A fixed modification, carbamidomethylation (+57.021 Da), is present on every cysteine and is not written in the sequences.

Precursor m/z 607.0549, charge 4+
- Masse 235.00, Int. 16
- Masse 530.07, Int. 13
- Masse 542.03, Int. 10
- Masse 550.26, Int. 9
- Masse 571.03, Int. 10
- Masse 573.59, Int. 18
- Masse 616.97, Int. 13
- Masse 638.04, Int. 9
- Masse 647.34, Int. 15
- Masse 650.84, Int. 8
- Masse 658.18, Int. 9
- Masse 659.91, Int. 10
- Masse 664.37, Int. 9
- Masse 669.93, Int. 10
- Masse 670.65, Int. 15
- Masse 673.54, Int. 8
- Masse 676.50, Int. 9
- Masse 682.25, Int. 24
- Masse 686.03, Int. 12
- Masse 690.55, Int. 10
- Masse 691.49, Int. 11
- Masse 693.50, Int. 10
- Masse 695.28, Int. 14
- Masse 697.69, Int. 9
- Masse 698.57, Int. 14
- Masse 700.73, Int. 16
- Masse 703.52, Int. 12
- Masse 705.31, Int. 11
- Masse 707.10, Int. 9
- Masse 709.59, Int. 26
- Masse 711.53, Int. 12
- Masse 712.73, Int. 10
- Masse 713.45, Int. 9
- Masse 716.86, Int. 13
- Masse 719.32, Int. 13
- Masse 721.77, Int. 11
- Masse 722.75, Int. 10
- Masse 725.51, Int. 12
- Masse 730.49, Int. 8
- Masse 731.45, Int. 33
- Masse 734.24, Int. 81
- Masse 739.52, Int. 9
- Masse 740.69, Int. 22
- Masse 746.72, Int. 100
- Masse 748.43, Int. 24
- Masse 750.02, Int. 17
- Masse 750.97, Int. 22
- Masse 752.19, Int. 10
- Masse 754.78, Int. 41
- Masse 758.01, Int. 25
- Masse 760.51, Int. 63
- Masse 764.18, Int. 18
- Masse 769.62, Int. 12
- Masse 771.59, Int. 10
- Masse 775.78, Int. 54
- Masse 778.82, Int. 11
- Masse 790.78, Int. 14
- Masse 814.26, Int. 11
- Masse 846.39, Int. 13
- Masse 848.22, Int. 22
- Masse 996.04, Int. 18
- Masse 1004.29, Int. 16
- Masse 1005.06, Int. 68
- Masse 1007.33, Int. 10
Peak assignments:
y20 3+	746.72
y13 2+	734.24
b21 3+	760.51
y21 3+	775.78
b7	731.45
y15 2+	848.22
y2	235.00
b8	846.39
y6-H2O	705.31
y12 2+	690.55
b14 2+	730.49
Proposed peptides:
* TSTKPSEDLSSPTKKDLIDFSE (0.99)
Modifications: none | Molecular formula: C104H169N25O41 | Mass error: -0.1 ppm | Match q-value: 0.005 | Protein: HMG box-containing protein C28F2.11 (SPBC28F2.11, Q9USU7) | Protein positions: 205-226 | Protein's organism: Schizosaccharomyces pombe | Precursor neutral mass: 2424.190 Da | Order not shown by the fragments: T3-E7, S11-K14, K15-F20

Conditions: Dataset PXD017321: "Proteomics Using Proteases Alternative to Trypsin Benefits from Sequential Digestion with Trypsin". The sample under study is from Schizosaccharomyces pombe OY26. The sample: strain: oy26; material: whole cell lysate; extract: in-gel digest with GluC. Digestion was done with Glu-C. Run on LTQ Orbitrap Elite, fragmented with CID. Expect fragment mass errors of up to 0.5 m/z.